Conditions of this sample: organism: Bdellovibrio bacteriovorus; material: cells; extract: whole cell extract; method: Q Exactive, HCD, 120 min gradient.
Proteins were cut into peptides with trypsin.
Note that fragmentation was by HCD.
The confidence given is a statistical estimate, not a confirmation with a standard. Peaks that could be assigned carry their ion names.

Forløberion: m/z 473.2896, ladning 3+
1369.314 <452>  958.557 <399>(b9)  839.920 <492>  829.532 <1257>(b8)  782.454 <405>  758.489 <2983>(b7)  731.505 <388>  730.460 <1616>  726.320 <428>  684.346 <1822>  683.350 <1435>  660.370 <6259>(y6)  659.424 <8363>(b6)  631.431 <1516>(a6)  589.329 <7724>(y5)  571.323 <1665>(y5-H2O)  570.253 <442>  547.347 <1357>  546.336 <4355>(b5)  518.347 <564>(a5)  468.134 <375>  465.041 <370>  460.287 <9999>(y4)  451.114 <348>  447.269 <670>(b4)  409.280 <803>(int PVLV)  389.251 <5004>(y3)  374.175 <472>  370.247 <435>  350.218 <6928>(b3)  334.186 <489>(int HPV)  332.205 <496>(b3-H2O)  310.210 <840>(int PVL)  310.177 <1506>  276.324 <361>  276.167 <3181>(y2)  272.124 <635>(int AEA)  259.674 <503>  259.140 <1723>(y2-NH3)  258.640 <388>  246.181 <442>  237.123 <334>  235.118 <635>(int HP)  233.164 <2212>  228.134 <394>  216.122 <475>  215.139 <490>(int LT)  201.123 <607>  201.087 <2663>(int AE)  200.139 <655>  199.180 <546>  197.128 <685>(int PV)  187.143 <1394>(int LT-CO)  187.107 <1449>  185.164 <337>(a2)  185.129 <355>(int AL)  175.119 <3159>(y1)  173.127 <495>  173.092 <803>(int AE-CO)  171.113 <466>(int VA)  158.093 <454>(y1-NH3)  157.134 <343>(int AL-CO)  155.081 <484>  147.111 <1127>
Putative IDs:
- VLHPVLVAEALTR (0.99)
PTMs: none; Molecular formula: C65H112N18O17; Bonds covered: 10 of 12; Taxon: Bdellovibrio bacteriovorus; Precursor neutral mass: 1416.847 Da; Residues whose order the peaks leave open: V1-H3